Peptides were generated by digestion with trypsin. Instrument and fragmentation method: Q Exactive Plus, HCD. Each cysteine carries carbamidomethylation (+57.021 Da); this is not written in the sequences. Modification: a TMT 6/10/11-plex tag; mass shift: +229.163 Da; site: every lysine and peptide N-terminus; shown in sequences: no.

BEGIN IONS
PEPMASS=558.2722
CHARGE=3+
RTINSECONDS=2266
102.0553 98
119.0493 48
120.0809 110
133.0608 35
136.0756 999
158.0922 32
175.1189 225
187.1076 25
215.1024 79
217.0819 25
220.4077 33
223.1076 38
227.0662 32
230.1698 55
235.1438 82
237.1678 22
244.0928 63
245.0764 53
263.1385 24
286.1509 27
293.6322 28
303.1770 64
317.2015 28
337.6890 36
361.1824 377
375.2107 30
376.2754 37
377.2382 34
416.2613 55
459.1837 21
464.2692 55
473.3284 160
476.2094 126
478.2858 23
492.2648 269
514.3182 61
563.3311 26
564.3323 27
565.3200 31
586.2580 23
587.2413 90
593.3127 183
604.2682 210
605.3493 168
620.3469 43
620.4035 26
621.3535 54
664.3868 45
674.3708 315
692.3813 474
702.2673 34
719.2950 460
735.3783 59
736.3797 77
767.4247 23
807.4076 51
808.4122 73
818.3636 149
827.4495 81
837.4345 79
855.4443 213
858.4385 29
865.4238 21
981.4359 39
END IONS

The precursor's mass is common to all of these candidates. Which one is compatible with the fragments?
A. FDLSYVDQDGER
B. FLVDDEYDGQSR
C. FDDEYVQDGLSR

Answer: A

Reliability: 0.99
Peak annotations: imm E 102.0553 | imm F 120.0809 | imm Y 136.0756 | y1-NH3 158.0922 | y1 175.1189 | int(VD-CO) 187.1076 | int(VD) 215.1024 | whole tag 230.1698 | int(YV-CO) 235.1438 | int(DQ) 244.0928 | int(YV) 263.1385 | y2-H2O 286.1509 | y5-H2O^2 293.6322 | y3 361.1824 | b1 377.2382 | y4-NH3 459.1837 | a2 464.2692 | y4 476.2094 | b2 492.2648 | y5-H2O 586.2580 | y5-NH3 587.2413 | y5 604.2682 | b3 605.3493 | a4 664.3868 | b4-H2O 674.3708 | b4 692.3813 | y6-NH3 702.2673 | y6 719.2950 | y7 818.3636 | a5 827.4495 | b5-H2O 837.4345 | b5 855.4443 | y8 981.4359
Likely also present: SFEVDEDGFLQR, charge 3, m/z 557.61; its peaks: y2 303.1770 | y3 416.2613 | y4 563.3311 | b3 593.3127 | y5 620.3469 | y6 735.3783 | b5 807.4076